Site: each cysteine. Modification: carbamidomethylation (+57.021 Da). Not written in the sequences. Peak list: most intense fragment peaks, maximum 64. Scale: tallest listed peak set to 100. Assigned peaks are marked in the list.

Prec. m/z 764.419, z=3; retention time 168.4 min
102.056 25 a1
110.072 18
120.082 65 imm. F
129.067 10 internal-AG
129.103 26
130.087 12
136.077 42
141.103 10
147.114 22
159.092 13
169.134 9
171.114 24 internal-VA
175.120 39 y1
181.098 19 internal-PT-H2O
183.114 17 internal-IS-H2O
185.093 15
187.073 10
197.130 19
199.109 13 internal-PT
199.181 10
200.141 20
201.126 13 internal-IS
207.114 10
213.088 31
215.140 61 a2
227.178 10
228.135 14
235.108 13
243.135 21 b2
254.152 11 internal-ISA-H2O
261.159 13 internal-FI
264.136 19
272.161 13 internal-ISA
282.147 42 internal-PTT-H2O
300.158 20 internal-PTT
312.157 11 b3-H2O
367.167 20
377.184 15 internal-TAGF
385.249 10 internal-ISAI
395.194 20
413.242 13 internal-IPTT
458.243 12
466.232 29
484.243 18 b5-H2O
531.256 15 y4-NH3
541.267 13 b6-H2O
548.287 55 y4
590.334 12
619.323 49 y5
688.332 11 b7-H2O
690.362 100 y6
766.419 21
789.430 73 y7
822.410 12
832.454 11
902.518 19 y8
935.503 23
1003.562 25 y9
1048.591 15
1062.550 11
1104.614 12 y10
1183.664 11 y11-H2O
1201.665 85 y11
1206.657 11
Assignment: EISTAGFISAIPTTLVAAPFER
Reliability: fairly confident, 90%
Modified residues: none | Chemical formula: C105H167N25O32 | Calculated monoisotopic mass: 2290.2209 Da | Intensity explained: 64% | Backbone bonds with an ion: 10 of 21 | Organism: Candida albicans | Measured neutral mass: 2290.235 Da | Order taken from the database: E1-I2, S3-I11, P19-E21

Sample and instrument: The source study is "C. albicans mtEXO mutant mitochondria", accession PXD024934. This one is from Candida albicans. Sample details: material: isolated mitochondria; extract: FASP trypsin digest. Digest: trypsin. Tandem mass spectra were obtained on LTQ Orbitrap Elite by means of HCD fragmentation.